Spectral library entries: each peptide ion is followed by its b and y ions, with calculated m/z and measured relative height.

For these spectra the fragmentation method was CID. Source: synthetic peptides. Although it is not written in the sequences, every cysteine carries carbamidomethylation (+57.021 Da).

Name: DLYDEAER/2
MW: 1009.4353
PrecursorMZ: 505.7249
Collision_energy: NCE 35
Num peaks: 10
175.119 20 y1+
229.118 260 b2+
304.162 40 y2+
375.199 90 y3+
392.182 290 b3+
619.268 440 y5+
636.251 50 b5+
707.288 20 b6+
782.332 999 y6+
836.331 30 b7+

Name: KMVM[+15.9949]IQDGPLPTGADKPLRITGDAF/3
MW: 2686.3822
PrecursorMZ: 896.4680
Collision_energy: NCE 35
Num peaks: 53
359.211 20 b3+
460.222 10 b8++
495.274 30 y9++
506.247 20 b4+
508.749 20 b9++
510.219 30 y5+
559.322 110 y10++
613.817 20 b11++
616.835 20 y11++
619.331 70 b5+
623.304 20 y6+
652.354 30 y12++
680.865 60 y13++
692.852 20 b13++
728.370 30 b14++
731.388 60 y14++
747.389 60 b6+
779.915 769 y15++
785.884 50 b15++
836.457 50 y16++
849.931 50 b16++
862.416 470 b7+
884.983 60 y17++
913.494 999 y18++
919.438 90 b8+
955.000 20 b18++
971.007 210 y19++
989.541 619 y9+
1016.490 20 b9+
1033.050 30 b19++
1035.037 130 y20++
1089.592 50 b20++
1091.579 200 y21++
1117.636 160 y10+
1129.574 380 b10+
1140.116 20 b21++
1165.096 140 y22++
1168.627 10 b22++
1214.631 150 y23++
1226.140 20 b23++
1226.627 50 b11+
1232.663 80 y11+
1261.659 40 b24++
1280.151 160 y24++
1303.700 30 y12+
1327.675 20 b12+
1360.722 70 y13+
1384.696 10 b13+
1455.733 20 b14+
1461.770 20 y14+
1558.822 100 y15+
1570.760 80 b15+
1825.981 10 y18+

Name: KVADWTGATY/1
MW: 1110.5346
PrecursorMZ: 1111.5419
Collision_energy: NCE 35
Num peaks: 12
411.187 20 y4+
414.235 90 b4+
512.235 20 y5+
600.314 180 b5+
698.314 240 y6+
701.362 250 b6+
758.383 160 b7+
813.341 30 y7+
829.420 769 b8+
884.378 60 y8+
930.468 999 b9+
983.447 20 y9+

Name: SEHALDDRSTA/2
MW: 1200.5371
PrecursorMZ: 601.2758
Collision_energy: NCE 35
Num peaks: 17
354.141 140 b3+
425.178 190 b4+
434.236 100 y4+
462.712 20 b8++
493.239 999 y9++
506.228 40 b9++
538.262 170 b5+
549.263 380 y5+
556.752 769 b10++
557.760 210 y10++
653.289 140 b6+
664.290 200 y6+
768.316 40 b7+
777.374 390 y7+
848.411 320 y8+
924.417 20 b8+
985.470 30 y9+

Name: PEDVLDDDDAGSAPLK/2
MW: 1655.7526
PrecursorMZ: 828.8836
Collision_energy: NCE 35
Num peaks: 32
260.197 10 y2+
342.130 430 b3+
357.250 250 y3+
428.287 110 y4+
437.219 10 y9++
441.198 260 b4+
515.319 50 y5+
552.246 30 y11++
554.282 190 b5+
572.340 160 y6+
608.788 20 y12++
643.377 270 y7+
658.322 20 y13++
669.309 260 b6+
715.836 20 y14++
758.404 190 y8+
780.357 20 y15++
784.336 250 b7+
873.431 230 y9+
899.363 100 b8+
988.458 420 y10+
1014.390 160 b9+
1085.427 80 b10+
1103.485 999 y11+
1142.448 40 b11+
1216.569 759 y12+
1229.480 50 b12+
1300.518 140 b13+
1315.638 150 y13+
1430.665 250 y14+
1510.654 50 b15+
1559.707 20 y15+

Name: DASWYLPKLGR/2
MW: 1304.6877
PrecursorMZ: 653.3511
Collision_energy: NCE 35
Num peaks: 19
232.140 20 y2+
274.103 60 b3+
285.690 10 y5++
342.232 10 y6++
345.224 40 y3+
423.763 50 y7++
460.183 30 b4+
473.319 30 y4+
516.803 230 y8++
560.319 400 y9++
570.372 999 y5+
595.838 180 y10++
623.246 90 b5+
683.456 500 y6+
736.330 50 b6+
846.520 579 y7+
1032.599 70 y8+
1074.562 30 b9+
1119.631 30 y9+

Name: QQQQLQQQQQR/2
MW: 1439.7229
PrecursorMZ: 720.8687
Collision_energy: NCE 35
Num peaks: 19
257.124 100 b2+
303.178 200 y2+
385.183 100 b3+
431.236 549 y3+
528.781 50 y8++
559.295 649 y4+
592.810 200 y9++
626.326 150 b5+
656.839 50 y10++
687.353 999 y5+
754.384 100 b6+
815.412 849 y6+
882.443 100 b7+
928.496 450 y7+
1010.501 100 b8+
1056.554 250 y8+
1138.560 50 b9+
1184.613 200 y9+
1266.619 100 b10+

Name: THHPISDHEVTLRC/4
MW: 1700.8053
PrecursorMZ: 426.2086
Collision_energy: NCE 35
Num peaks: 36
179.048 40 y1+
188.590 20 b3++
239.114 130 b2+
275.144 120 y4++
293.658 90 b5++
309.147 110 b8+++
324.679 30 y5++
335.150 140 y2+
337.174 30 b6++
343.831 20 y8+++
352.162 759 b9+++
372.842 40 y9+++
376.173 689 b3+
385.184 669 b10+++
389.200 80 y6++
394.688 70 b7++
410.536 50 y10+++
418.867 30 b11+++
442.887 999 y11+++
448.234 200 y3+
457.729 60 y7++
463.217 380 b8++
488.574 60 y12+++
508.595 90 b13+++
515.243 50 y8++
527.739 260 b9++
534.260 250 y13+++
549.281 769 y4+
558.759 460 y9++
577.273 30 b10++
586.310 30 b5+
615.301 40 y10++
648.350 260 y5+
663.827 70 y11++
777.392 30 y6+
788.369 30 b7+

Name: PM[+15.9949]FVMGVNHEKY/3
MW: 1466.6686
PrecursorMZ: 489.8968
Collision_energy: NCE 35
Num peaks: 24
182.081 788 y1+
245.095 250 b2+
288.642 115 y4++
310.176 230 y2+
345.664 192 y5++
392.164 192 b3+
395.198 96 y6++
423.709 192 y7++
439.219 154 y3+
515.236 154 b9++
538.763 154 y9++
576.278 192 y4+
579.757 269 b10++
612.298 999 y10++
622.273 154 b5+
643.805 634 b11++
679.294 327 b6+
685.815 230 y11++
690.321 307 y5+
778.363 96 b7+
789.389 19 y6+
846.410 154 y7+
892.406 38 b8+
977.451 96 y8+

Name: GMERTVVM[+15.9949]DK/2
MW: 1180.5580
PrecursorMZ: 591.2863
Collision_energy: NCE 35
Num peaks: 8
262.140 222 y2+
409.175 333 y3+
432.734 222 y7++
508.244 222 y4+
674.329 444 b6+
773.397 999 b7+
920.433 555 b8+
1035.460 666 b9+

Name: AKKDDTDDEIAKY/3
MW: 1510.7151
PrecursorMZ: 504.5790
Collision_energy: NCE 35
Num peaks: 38
164.621 109 b3++
182.081 254 y1+
200.139 254 b2+
222.134 18 b4++
247.652 54 y4++
279.648 109 b5++
310.176 200 y2+
312.174 127 y5++
328.234 54 b3+
330.172 127 b6++
369.687 91 y6++
381.213 527 y3+
387.685 763 b7++
427.201 164 y7++
443.261 272 b4+
445.199 654 b8++
477.724 327 y8++
494.297 563 y4+
509.720 18 b9++
535.238 73 y9++
558.288 236 b5+
566.262 436 b10++
592.751 145 y10++
601.780 363 b11++
623.340 418 y5+
656.799 654 y11++
659.336 145 b6+
665.828 999 b12++
720.846 91 y12++
738.367 381 y6+
774.363 109 b7+
853.394 73 y7+
889.390 73 b8+
954.441 36 y8+
1018.432 54 b9+
1131.516 73 b10+
1184.495 18 y10+
1202.554 164 b11+

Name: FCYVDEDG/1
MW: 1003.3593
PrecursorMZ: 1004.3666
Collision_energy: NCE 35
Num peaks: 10
308.106 50 b2+
435.136 20 y4+
471.170 250 b3+
534.204 100 y5+
570.238 260 b4+
685.265 310 b5+
697.268 300 y6+
814.308 619 b6+
857.298 50 y7+
929.335 999 b7+

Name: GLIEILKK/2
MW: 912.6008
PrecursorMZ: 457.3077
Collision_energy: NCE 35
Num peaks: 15
147.113 80 y1+
171.113 120 b2+
275.208 100 y2+
284.197 120 b3+
372.255 999 y6++
384.255 90 b7++
388.292 180 y3+
413.239 130 b4+
428.797 110 y7++
501.376 360 y4+
526.324 170 b5+
630.419 819 y5+
639.408 150 b6+
743.503 619 y6+
767.503 20 b7+

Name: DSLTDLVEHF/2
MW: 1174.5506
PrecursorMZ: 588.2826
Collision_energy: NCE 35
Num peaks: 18
303.145 20 y2+
316.150 20 b3+
417.198 50 b4+
430.711 20 y7++
432.188 50 y3+
487.253 80 y8++
505.743 60 b9++
530.769 20 y9++
531.256 120 y4+
532.225 999 b5+
644.340 40 y5+
645.309 70 b6+
744.377 50 b7+
759.367 100 y6+
860.415 130 y7+
873.420 20 b8+
973.499 30 y8+
1010.479 40 b9+